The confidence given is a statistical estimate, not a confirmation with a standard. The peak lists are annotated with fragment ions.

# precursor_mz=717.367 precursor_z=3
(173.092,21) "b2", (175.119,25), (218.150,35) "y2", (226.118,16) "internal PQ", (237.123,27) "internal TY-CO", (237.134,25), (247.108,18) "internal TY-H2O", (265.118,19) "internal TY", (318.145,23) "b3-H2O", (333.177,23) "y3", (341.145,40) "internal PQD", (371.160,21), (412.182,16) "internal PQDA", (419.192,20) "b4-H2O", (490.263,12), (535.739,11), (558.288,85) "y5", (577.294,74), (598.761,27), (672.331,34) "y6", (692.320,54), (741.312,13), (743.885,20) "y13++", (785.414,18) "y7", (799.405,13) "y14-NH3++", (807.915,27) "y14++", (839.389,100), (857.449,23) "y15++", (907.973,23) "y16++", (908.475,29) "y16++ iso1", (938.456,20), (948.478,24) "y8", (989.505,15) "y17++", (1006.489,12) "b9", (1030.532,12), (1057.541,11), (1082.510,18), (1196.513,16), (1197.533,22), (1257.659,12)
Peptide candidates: {"ATYTVQGREPVYLNPQDAK": "secure"}
Modifications: none
Calculated mass: 2149.0804 Da
Species: Aliivibrio salmonicida
Order taken from the database: A1-T2, G7-E9, P10-V11, P15-Q16, A18-K19
Likely co-fragmented peptide: VHYHGM[Oxidation]LTDGSVFDSSVER/3 at m/z 718.00, with 175.119 is y1, 237.134 is b2, 490.263 is y4, 577.294 is y5, 692.320 is y6, 741.312 is b6, 839.389 is y7, 938.456 is y8, 1082.510 is y10, 1197.533 is y11

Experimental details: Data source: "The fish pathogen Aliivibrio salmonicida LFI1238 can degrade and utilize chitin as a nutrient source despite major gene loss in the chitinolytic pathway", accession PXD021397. The sample originates from Aliivibrio salmonicida LFI1238. Sample details: strain: LFI1238; medium: minimal medium with 1% beta-chitin as sole carbon source; time: mid-exponential phase. Proteins were subjected to digestion with trypsin. Measured on Q Exactive (HCD).